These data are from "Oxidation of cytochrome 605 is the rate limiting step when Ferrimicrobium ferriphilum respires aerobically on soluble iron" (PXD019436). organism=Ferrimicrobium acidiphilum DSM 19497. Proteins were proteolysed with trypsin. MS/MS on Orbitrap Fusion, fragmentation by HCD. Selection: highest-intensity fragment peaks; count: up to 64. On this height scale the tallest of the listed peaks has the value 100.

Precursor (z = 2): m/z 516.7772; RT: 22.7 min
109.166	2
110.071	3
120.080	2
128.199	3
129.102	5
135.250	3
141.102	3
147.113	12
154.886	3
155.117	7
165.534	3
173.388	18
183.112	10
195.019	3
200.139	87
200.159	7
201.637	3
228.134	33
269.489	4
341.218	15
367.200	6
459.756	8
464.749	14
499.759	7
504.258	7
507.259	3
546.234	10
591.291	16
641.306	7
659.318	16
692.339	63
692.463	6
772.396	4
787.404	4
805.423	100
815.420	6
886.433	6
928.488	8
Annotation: 147.113 [y1], 504.258 [y4], 591.291 [y5], 692.339 [y6], 805.423 [y7], 459.756 [y8++], 228.134 [b2], 341.218 [b3], 886.433 [b8], 129.102 [y1-H2O], 787.404 [y7-H2O], 200.139 [a2], 110.071 [H immonium], 120.080 [F immonium]
Putative IDs:
1. NLLTSH[+15.9949]GFK, 0.40
2. another sequence or form, 0.60
Measured neutral mass: 1031.540 Da